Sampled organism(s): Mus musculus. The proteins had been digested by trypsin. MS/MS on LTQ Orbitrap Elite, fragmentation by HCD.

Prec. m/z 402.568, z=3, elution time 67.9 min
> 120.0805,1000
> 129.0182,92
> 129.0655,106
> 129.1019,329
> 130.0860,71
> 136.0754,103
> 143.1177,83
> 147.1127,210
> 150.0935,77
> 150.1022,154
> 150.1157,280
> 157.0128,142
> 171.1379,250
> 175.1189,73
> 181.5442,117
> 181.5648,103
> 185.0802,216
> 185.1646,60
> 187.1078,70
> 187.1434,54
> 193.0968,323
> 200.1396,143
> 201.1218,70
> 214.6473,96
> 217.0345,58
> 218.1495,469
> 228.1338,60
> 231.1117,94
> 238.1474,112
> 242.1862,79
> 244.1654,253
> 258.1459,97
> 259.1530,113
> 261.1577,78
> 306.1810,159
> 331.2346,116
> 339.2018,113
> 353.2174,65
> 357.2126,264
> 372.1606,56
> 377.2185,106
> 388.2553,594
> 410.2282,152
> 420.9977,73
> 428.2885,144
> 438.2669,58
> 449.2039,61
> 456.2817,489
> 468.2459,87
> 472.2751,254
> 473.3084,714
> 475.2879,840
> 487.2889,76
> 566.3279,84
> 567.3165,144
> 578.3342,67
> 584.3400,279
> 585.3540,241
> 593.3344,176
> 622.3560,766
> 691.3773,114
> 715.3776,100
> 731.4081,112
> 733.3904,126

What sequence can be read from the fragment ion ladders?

The 3+ precursor ion, m/z 402.568, has neutral mass 1204.682 Da.

y series, C-terminal end first, starting from the mass of water plus a proton (19.018):
y1 147.1127: +128.0949 = K
y2 218.1495: +71.0368 = A
y3 331.2346: +113.0851 = L/I
y4 388.2553: +57.0207 = G
y5 475.2879: +87.0326 = S
y6 622.3560: +147.0681 = F
MH+ exceeds the last y ion by 583.33, corresponding to a gap (residues unknown)

Stepping through the b ions from the N-terminus, beginning from a proton (1.007):
b2 242.1862: +241.1789 = maybe K + L/I; order not shown
b3 357.2126: +115.0264 = D
b4 456.2817: +99.0691 = V
b5 584.3400: +128.0583 = Q
b6 731.4081: +147.0681 = F

These steps get as far as {241.1789}DVQFSGLAK, leaving the gaps open. Leu and Ile weigh the same, so both are written L.

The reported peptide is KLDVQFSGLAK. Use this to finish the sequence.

KL accounts for the 241.1789 gap (calc. 241.179).
Calculated mass 1204.682 Da; observed 1204.682 Da.

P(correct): 99%
Peaks accounted for: 120.0805 immonium F, 475.2879 y5, 622.3560 y6, 388.2553 y4, 456.2817 b4, 218.1495 y2, 129.1019 y1-H2O, 584.3400 b5, 357.2126 b3, 147.1127 y1, 428.2885 a4, 567.3165 b5-NH3, 200.1396 y2-H2O, 733.3904 y7-NH3, 331.2346 y3, 339.2018 b3-H2O, 238.1474 y5++, 731.4081 b6, 258.1459 internal-SGL, 566.3279 b5-H2O, 242.1862 b2, 130.0860 y1-NH3, 201.1218 y2-NH3, 228.1338 internal-VQ, 438.2669 b4-H2O